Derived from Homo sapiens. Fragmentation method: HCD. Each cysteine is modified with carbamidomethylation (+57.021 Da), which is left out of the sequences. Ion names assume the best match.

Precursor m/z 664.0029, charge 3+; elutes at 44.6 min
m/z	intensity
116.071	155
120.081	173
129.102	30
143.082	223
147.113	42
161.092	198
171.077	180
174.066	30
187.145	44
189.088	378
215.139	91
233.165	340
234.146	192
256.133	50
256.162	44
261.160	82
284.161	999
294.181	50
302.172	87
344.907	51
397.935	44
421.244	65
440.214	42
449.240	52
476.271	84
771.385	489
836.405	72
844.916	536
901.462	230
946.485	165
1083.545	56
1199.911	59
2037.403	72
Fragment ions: y1 +K at 147.113, y2 +S at 234.146, y4 +EI at 476.271, y9 at 946.485, y10 +H at 1083.545, y15^2 at 771.385, y16^2 +F at 844.916, y17^2 +L at 901.462, b2 +ST at 189.088, b3 +L at 302.172, b4 +F at 449.240, y1-18 at 129.102, y16-17^2 at 836.405, b2-18 at 171.077, b3-18 at 284.161, a2 at 161.092, a4 at 421.244, int TL-28 at 187.145, int TL at 215.139, int LF-28 at 233.165, int LF at 261.160, immonium F at 120.081
Proposed sequence: STLFSSVQGHGNAIDEISK (fairly high)
Theoretical neutral mass: 1988.9803 Da
Precursor error: +3.3 ppm
Intensity explained: 85%
Protein: Macrophage scavenger receptor types I and II (MSR1, P21757)
Location: 160-178
Neutral mass: 1988.987 Da
Order not fixed by the main ion series: S1-T2, S5-G9, G11-D15, E16-I17